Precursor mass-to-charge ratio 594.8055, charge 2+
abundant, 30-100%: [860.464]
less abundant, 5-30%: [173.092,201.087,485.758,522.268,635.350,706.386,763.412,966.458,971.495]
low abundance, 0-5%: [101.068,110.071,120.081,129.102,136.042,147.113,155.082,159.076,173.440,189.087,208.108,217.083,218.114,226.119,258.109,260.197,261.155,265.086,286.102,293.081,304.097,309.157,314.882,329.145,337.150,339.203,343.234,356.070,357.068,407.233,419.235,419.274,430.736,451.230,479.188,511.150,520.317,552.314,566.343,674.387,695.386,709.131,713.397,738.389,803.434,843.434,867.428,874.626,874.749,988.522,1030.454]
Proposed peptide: AEQPGALAREF
Reliability: 99%
Modifications: none
Elemental formula: C52H81N15O17
Calculated mass: 1187.5935 Da
Error: +2.5 ppm
Bonds covered: 7 of 10
Organism: Homo sapiens
Neutral mass: 1187.596 Da
Peak assignments: 860.464 -> y8, 763.412 -> y7, 635.350 -> y5, 971.495 -> y9-NH3, 485.758 -> y9-H2O^2+, 522.268 -> y4, 173.092 -> a2, 201.087 -> b2, 706.386 -> y6, 988.522 -> y9, 155.082 -> internal PG, 329.145 -> b3, 430.736 -> y8^2+, 226.119 -> internal QP, 566.343 -> internal PGALAR, 843.434 -> y8-NH3, 258.109 -> internal EQ, 451.230 -> y3, 339.203 -> internal PGAL, 120.081 -> imm(F)

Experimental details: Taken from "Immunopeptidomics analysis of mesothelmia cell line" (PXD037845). Sample: Homo sapiens. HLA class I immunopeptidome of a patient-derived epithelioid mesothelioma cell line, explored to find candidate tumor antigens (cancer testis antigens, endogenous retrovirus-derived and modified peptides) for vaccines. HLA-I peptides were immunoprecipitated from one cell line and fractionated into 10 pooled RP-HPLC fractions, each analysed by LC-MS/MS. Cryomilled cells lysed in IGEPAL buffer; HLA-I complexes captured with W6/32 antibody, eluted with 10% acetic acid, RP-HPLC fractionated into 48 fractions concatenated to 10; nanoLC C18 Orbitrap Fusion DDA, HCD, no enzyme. The peptides were measured without protease digestion. Data were collected on Orbitrap Fusion.